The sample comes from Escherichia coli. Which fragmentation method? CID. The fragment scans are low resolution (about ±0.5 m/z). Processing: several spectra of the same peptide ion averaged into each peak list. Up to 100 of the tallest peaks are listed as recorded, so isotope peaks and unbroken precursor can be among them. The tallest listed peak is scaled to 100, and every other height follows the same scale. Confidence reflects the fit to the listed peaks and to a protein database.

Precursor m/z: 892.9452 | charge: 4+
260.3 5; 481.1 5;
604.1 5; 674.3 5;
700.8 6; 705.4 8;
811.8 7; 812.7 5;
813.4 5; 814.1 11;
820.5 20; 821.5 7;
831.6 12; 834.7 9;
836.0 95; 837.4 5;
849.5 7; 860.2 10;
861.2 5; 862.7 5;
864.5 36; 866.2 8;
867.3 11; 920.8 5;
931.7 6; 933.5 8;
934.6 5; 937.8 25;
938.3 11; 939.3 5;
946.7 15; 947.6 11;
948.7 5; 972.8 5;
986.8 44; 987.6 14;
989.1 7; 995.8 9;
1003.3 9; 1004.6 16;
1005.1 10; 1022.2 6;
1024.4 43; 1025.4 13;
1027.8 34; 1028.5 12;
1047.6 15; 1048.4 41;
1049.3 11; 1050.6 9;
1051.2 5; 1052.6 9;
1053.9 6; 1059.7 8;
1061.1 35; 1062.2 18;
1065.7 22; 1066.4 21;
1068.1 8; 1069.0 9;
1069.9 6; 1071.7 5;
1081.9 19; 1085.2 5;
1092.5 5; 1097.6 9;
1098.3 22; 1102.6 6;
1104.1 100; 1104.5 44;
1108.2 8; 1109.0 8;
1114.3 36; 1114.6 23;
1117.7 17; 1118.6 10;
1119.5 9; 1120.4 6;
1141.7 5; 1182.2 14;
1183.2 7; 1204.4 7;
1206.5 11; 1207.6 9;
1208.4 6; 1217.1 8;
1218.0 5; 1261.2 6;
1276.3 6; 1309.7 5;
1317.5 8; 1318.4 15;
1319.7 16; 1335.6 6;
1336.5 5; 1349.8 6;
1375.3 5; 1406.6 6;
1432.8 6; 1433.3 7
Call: DNPTALFHQLC[+57.0215]GDRPATLLLESADIDSKDDLK, 99%
Chemical formula: C153H246N42O54S; Matched intensity: 42%; Taxon: Escherichia coli; Stretches of unproven order: D1-N2, P3-L6, H8-Q9, L10-D13, P15-L18, S22-A23, S27-D29, L31-K32
Fragment annotation: 260.3 is y2, 705.4 is y6, 820.5 is y7, 933.5 is y8, 1048.4 is y9, 1206.5 is y11, 1335.6 is y12, 1050.6 is y19²⁺, 937.8 is y25³⁺, 986.8 is y26³⁺, 1114.3 is y30³⁺, 1024.4 is b9, 813.4 is b14²⁺, 1004.6 is b18²⁺, 1061.1 is b19²⁺, 1117.7 is b20²⁺, 1182.2 is b21²⁺, 1261.2 is b23²⁺, 1375.3 is b25²⁺, 1432.8 is b26²⁺, 1065.7 is b29³⁺, 1104.1 is b30³⁺, 1317.5 is y12-H2O, 481.1 is b5-H2O, 1318.4 is b24²⁺ or y12-NH3, 821.5 is y7 iso1, 934.6 is y8 iso1, 1025.4 is b9 iso1, 1049.3 is y9 iso1, 1207.6 is y11 iso1